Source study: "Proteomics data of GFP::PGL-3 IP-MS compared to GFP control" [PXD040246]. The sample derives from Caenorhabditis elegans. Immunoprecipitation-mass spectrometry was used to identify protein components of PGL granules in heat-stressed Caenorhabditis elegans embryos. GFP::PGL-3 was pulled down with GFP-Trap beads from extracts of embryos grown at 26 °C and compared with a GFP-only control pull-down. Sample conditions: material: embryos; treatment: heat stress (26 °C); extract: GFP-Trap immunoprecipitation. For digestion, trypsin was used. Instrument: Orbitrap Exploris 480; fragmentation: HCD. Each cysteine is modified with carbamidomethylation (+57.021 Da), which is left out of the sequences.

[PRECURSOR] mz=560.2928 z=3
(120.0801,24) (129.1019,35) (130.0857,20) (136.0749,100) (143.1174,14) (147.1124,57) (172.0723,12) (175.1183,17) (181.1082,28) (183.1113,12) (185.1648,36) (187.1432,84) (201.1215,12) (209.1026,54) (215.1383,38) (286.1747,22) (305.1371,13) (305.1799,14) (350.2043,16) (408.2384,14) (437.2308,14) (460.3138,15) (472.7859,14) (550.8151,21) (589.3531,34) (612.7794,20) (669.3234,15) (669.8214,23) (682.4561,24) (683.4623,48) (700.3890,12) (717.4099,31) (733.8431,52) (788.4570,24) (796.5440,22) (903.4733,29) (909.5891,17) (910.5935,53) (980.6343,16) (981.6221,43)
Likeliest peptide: TLAVNGGYDAQETLVK
Reliability: firm
Monoisotopic mass: 1677.8574 Da; Precursor error: -0.5 ppm; Matched intensity: 44%; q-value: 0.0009; From protein: T-complex protein 1 subunit zeta (cct-6, P46550)
Fragment assignments: 136.0749 immonium Y | 187.1432 a2 | 147.1124 y1 | 215.1383 b2 | 129.1019 y1-H2O | 589.3531 y5 | 717.4099 y6 | 903.4733 y8 | 286.1747 b3 | 130.0857 y1-NH3 | 350.2043 y6-H2O^2 | 460.3138 y4 | 700.3890 y6-NH3 | 172.0723 internal NG